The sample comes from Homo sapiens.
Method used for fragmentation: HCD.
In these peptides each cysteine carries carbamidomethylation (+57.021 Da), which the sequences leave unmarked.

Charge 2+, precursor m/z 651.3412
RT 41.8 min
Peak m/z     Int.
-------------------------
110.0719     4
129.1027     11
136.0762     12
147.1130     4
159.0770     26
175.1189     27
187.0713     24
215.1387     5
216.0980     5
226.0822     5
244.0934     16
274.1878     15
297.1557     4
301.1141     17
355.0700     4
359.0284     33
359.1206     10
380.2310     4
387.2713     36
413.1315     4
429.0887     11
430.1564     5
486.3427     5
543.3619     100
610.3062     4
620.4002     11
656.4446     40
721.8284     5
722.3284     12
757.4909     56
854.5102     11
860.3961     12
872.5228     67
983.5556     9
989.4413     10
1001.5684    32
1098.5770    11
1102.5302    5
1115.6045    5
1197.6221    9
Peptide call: DANEDTIGVLVR
Assignment confidence: 0.99
Also possible: n/a
Elemental formula: C54H92N16O21; Theoretical neutral mass: 1300.6623 Da; Precursor error: +4.3 ppm; Cleavages seen: 10 of 11; Protein: Tumor necrosis factor receptor superfamily member 19L (RELT, Q969Z4); Protein positions: 218-229; Organism: Homo sapiens; Measured neutral mass: 1300.668 Da
Ion assignments:
543.3619 → y5
872.5228 → y8
757.4909 → y7
656.4446 → y6
387.2713 → y3
1001.5684 → y9
175.1189 → y1
159.0770 → a2
187.0713 → b2
301.1141 → b3
244.0934 → NE internal
274.1878 → y2
1098.5770 → y10-NH3
854.5102 → y8-H2O
359.1206 → NED internal
983.5556 → y9-H2O
1115.6045 → y10
216.0980 → NE-CO internal
430.1564 → b4
226.0822 → NE-H2O internal
486.3427 → y4
215.1387 → TI internal
413.1315 → b4-NH3